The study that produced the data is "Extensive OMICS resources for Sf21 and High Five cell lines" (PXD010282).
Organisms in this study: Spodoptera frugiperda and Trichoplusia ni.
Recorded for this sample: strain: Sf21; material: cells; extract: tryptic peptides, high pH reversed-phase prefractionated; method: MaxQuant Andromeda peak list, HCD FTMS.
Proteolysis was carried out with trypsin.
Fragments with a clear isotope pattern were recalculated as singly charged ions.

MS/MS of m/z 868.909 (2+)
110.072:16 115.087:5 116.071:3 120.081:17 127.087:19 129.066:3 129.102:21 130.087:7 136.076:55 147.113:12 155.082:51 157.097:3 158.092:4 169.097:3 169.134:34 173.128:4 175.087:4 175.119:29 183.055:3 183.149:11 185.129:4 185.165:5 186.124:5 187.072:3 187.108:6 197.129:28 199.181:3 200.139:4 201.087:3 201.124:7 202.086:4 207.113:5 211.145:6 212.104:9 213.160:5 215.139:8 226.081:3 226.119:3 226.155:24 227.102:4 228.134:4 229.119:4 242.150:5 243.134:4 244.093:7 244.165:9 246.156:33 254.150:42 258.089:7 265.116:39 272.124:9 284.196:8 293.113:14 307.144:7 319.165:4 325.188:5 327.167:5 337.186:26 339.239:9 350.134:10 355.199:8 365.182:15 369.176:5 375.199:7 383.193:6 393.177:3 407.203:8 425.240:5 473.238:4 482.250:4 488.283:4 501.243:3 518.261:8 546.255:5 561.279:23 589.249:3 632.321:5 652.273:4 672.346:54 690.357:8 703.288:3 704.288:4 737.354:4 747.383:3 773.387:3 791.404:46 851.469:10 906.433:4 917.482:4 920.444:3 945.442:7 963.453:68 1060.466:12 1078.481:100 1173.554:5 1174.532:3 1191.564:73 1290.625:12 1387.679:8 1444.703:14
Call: YEGPVIDGDTW[+15.9949]LEAR (prob. 0.90)
Backbone bonds with an ion: 13 of 14 | Precursor neutral mass: 1735.803 Da | Residues the ladder does not order: Y1-E2
Peak assignments: 175.119 is y1 +R, 246.156 is y2 +A, 375.199 is y3 +E, 488.283 is y4 +L, 690.357 is y5 +W[+15.9949], 791.404 is y6 +T, 906.433 is y7 +D, 963.453 is y8 +G, 1078.481 is y9 +D, 1191.564 is y10 +I, 1290.625 is y11 +V, 1387.679 is y12 +P, 1444.703 is y13 +G, 293.113 is b2 +YE, 350.134 is b3 +G, 546.255 is b5 +PV, 158.092 is y1-NH3, 672.346 is y5-H2O, 773.387 is y6-H2O, 945.442 is y8-H2O, 1060.466 is y9-H2O, 1173.554 is y10-H2O, 1174.532 is y10-NH3, 265.116 is a2, 518.261 is a5, 127.087 is int GP-CO, 155.082 is int GP, 169.134 is int PV-CO, 185.165 is int VI-CO, 187.072 is int EG, 197.129 is int PV, 201.087 is int EA, 201.124 is int ID-CO, 213.160 is int VI, 215.139 is int LE-CO, 229.119 is int ID, 243.134 is int LE, 254.150 is int GPV, 383.193 is int EGPV, 425.240 is int PVID, 136.076 is Imm-Y